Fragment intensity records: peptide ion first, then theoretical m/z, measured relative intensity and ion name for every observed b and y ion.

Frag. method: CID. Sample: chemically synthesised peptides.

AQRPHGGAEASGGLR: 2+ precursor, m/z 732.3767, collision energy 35
356.2041  24 = b3+
402.2459  6 = y4+
453.2568  3 = b4+
489.2780  3 = y5+
506.2520  3 = y11++
531.7574  4 = b11++
554.7783  1 = y12++
560.3151  44 = y6+
588.7789  18 = b13++
590.3157  6 = b5+
632.8289  13 = y13++
645.3209  12 = b14++
647.3372  2 = b6+
689.3577  2 = y7+
696.8582  2 = y14++
760.3948  3 = y8+
775.3958  3 = b8+
817.4163  7 = y9+
874.4377  29 = y10+
904.4384  44 = b9+
975.4755  5 = b10+
1011.4966  6 = y11+
1062.5076  6 = b11+
1108.5494  100 = y12+
1119.5291  5 = b12+
1176.5504  2 = b13+
1289.6345  19 = b14+

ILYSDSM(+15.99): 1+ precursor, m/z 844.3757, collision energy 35
253.0853  6 = y2+
368.1122  6 = y3+
390.2387  7 = b3+
455.1442  32 = y4+
477.2708  9 = b4+
592.2977  36 = b5+
618.2076  100 = y5+
679.3297  32 = b6+
731.2916  6 = y6+

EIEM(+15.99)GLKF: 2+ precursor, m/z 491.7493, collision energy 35
166.0863  31 = y1+
243.1339  3 = b2+
294.1812  100 = y2+
370.6860  9 = y6++
407.2653  2 = y3+
409.2098  4 = b7++
427.2280  1 = y7++
464.2867  17 = y4+
611.3221  10 = y5+
689.3174  15 = b6+
740.3647  14 = y6+
817.4124  12 = b7+

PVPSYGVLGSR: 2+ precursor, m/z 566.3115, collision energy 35
197.1284  10 = b2+
319.1725  1 = y3+
432.2565  1 = y4+
468.2509  100 = y9++
517.7851  2 = y10++
544.2766  2 = b5+
588.3464  3 = y6+
751.4097  2 = y7+
838.4418  2 = y8+
935.4945  64 = y9+

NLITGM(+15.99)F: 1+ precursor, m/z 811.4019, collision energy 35
313.1216  18 = y2+
341.2183  9 = b3+
370.1431  9 = y3+
442.2660  15 = b4+
471.1908  100 = y4+
499.2875  7 = b5+
584.2748  69 = y5+
646.3229  51 = b6+
697.3589  10 = y6+

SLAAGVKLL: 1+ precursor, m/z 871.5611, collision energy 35
373.2809  14 = y3+
400.2191  4 = b5+
472.3493  2 = y4+
499.2875  20 = b6+
529.3708  5 = y5+
600.4079  10 = y6+
627.3824  9 = b7+
671.4450  8 = y7+
740.4665  100 = b8+

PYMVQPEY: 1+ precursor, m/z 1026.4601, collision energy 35
392.1638  19 = b3+
408.1765  16 = y3+
491.2323  18 = b4+
536.2351  10 = y4+
619.2908  100 = b5+
635.3035  2 = y5+
716.3436  5 = b6+
766.3440  2 = y6+
845.3862  18 = b7+

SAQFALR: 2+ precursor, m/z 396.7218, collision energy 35
159.0764  19 = b2+
175.1190  18 = y1+
287.1350  13 = b3+
288.2030  14 = y2+
317.6872  100 = y5++
353.2057  8 = y6++
359.2401  28 = y3+
434.2034  12 = b4+
505.2405  7 = b5+
506.3085  70 = y4+
618.3246  9 = b6+
634.3671  44 = y5+
705.4042  1 = y6+

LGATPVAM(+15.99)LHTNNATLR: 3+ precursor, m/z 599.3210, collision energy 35
242.1499  2 = b3+
343.1976  7 = b4+
593.8035  10 = y10++
629.3221  3 = y11++
678.8563  3 = y12++
727.3826  100 = y13++
777.9065  13 = y14++
813.4250  9 = y15++
841.9358  11 = y16++

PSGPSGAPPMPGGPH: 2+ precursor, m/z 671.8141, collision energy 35
242.1135  3 = b3+
253.1295  2 = y2+
310.1510  3 = y3+
339.1663  8 = b4+
367.1725  3 = y4+
395.1892  2 = y8++
426.1983  4 = b5+
430.7078  3 = y9++
459.2185  1 = y10++
464.2252  25 = y5+
483.2198  3 = b6+
551.2609  43 = y12++
554.2569  38 = b7+
579.7717  11 = y13++
595.2657  15 = y6+
623.2877  9 = y14++
651.3097  5 = b8+
692.3185  4 = y7+
789.3712  100 = y8+
860.4083  7 = y9+
879.4029  20 = b10+
917.4298  6 = y10+
976.4557  1 = b11+
1004.4619  10 = y11+
1033.4772  2 = b12+
1090.4987  3 = b13+
1101.5146  4 = y12+
1158.5360  2 = y13+
1245.5681  1 = y14+

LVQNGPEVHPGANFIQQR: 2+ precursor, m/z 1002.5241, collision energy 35
431.2361  3 = y3+
544.3202  2 = y4+
633.8387  3 = y11++
691.3886  3 = y5+
738.3781  2 = b7+
746.8864  4 = y13++
775.3972  7 = y14++
805.4315  4 = y6+
832.4186  7 = y15++
837.4465  3 = b8+
876.4686  2 = y7+
896.4479  4 = y16++
933.4901  5 = y8+
945.9821  3 = y17++
974.5054  44 = b9+
1030.5428  100 = y9+
1071.5582  1 = b10+
1128.5796  1 = b11+
1167.6018  39 = y10+
1199.6167  3 = b12+
1266.6702  15 = y11+
1313.6597  2 = b13+
1460.7281  2 = b14+
1492.7655  6 = y13+
1549.7870  3 = y14+
1573.8121  4 = b15+
1663.8300  2 = y15+
1701.8707  2 = b16+
1829.9293  2 = b17+

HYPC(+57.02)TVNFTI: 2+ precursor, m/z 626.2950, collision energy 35
233.1496  15 = y2+
301.1295  3 = b2+
380.2180  6 = y3+
398.1823  2 = b3+
436.6896  1 = b7++
494.2609  18 = y4+
510.2238  19 = b8++
558.2130  4 = b4+
560.7477  100 = b9++
593.3293  3 = y5+
659.2606  3 = b5+
694.3770  2 = y6+
758.3290  28 = b6+
872.3719  11 = b7+
951.4604  2 = y8+
1019.4404  32 = b8+
1120.4880  5 = b9+